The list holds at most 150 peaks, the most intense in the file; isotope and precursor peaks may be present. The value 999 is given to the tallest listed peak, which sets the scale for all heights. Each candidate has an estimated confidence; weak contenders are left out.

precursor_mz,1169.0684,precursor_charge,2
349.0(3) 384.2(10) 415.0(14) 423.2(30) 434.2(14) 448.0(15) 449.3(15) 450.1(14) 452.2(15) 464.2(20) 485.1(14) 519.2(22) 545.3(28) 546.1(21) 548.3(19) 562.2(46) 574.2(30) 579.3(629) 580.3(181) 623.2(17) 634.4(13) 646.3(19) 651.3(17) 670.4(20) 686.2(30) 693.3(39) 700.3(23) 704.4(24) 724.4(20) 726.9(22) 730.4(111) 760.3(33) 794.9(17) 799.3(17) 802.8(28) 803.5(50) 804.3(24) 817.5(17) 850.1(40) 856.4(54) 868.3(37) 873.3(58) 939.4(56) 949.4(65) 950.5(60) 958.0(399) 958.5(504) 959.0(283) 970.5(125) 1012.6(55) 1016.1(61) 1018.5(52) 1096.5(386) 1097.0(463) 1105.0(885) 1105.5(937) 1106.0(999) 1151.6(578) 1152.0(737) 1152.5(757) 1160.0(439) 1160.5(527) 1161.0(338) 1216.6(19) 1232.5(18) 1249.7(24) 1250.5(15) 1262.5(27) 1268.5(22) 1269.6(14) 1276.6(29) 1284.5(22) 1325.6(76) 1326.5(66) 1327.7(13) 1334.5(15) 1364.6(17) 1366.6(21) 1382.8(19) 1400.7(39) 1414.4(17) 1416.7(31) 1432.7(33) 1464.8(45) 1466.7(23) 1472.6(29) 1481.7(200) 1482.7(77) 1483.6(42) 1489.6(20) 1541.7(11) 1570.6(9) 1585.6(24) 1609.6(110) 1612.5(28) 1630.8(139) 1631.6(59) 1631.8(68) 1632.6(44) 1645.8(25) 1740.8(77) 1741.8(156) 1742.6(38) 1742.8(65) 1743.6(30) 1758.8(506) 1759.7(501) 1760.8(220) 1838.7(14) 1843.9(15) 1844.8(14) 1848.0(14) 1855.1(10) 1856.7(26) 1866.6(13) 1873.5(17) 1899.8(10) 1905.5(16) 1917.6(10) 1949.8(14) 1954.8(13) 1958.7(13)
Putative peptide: RHGLDNYRGYSLGNWVC[Carbamidomethyl]AAK 99%
Error: -0.4 ppm
Matched intensity: 31%
Organism: Gallus gallus
Observed mass: 2336.122 Da
Explained peaks:
  464.2 b4
  548.3 y5
  562.2 b5-17
  579.3 b5
  580.3 b5+i
  693.3 b6
  856.4 b7
  1012.6 b8
  1018.5 y9
  1105.5 y10
  1160.5 precursor-18^2
  1325.6 y12
  1326.5 y12+i
  1432.7 b12
  1472.6 b13-17
  1481.7 y13
  1482.7 y13+i
  1489.6 b13
  1740.8 y15-18
  1741.8 y15-17
  1758.8 y15
  1759.7 y15+i

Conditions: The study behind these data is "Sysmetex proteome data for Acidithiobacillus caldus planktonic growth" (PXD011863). The material is from Acidithiobacillus caldus. Conditions of this sample: material: planktonic cells. Digestion: trypsin. Data were collected on LTQ Orbitrap Elite. Fragment masses are of low resolution, good to about 0.5 m/z.